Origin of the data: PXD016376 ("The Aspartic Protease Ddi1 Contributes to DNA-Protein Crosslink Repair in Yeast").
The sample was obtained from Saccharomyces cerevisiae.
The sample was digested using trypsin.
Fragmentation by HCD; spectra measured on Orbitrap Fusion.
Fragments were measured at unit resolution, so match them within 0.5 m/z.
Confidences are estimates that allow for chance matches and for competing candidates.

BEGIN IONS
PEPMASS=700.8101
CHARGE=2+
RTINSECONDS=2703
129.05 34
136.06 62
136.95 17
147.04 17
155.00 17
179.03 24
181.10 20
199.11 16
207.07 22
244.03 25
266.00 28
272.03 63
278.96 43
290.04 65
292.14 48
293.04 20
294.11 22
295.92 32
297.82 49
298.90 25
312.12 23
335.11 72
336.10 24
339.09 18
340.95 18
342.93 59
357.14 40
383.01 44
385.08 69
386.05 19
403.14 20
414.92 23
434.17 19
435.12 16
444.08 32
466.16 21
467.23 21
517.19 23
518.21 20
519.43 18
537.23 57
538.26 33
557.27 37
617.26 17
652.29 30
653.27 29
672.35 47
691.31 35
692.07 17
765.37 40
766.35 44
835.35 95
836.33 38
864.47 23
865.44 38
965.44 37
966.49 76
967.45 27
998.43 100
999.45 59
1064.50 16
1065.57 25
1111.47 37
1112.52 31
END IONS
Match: EC[+57.0215]LYYDLSSDK[+8.0142]
P(correct): 0.99
Alternatives: none found
Monoisotopic mass: 1399.6057 Da
Precursor error: -0.0 ppm
Protein: Protein ERP4 (ERP4, Q12450)
Location: 37-47
Protein's organism: Saccharomyces cerevisiae
Neutral mass: 1399.606 Da
Order not fixed by the main ion series: E1-C2, S9-D10
Explained peaks: imm. Y (136.06); y1 (155.00); b2-18 (272.03); b2 (290.04); y3-18 (339.09); y3 (357.14); b3-18 (385.08); b3-18 isotope (386.05); b3 (403.14); y4 (444.08); y5 (557.27); y6 (672.35); y7 (835.35); y7 isotope (836.33); y8 (998.43); y8 isotope (999.45); y9 (1111.47); y9 isotope (1112.52)